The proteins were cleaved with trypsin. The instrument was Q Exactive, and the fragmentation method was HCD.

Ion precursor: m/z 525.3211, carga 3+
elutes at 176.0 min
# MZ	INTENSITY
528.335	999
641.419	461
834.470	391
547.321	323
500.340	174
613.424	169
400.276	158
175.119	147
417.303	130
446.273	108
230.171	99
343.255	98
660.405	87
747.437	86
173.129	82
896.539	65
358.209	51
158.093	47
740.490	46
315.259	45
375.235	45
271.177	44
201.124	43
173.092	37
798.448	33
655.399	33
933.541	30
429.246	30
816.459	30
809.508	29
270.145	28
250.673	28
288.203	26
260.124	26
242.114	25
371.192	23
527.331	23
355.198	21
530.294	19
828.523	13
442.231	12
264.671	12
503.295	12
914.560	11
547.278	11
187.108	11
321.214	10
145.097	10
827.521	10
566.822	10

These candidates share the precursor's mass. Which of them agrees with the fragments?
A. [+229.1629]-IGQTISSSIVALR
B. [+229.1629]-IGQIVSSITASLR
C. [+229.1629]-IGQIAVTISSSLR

The answer is B, [+229.1629]-IGQIVSSITASLR.

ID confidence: secure
Peak assignments: 145.097 [int. TA-CO], 158.093 [y1-NH3], 173.092 [int. TA], 173.129 [int. SI-CO], 175.119 [y1], 187.108 [int. VS], 201.124 [int. SI], 230.171 [whole tag], 242.114 [int. TAS-H2O], 260.124 [int. TAS], 271.177 [y2-NH3], 288.203 [y2], 315.259 [a1], 343.255 [b1], 358.209 [y3-NH3], 375.235 [y3], 400.276 [b2], 429.246 [y4-NH3], 446.273 [y4], 500.340 [a3], 528.335 [b3], 530.294 [y5-NH3], 547.321 [y5], 613.424 [a4], 641.419 [b4], 660.405 [y6], 740.490 [b5], 747.437 [y7], 809.508 [b6-H2O], 816.459 [y8-H2O], 827.521 [b6], 834.470 [y8], 896.539 [b7-H2O], 914.560 [b7], 933.541 [y9]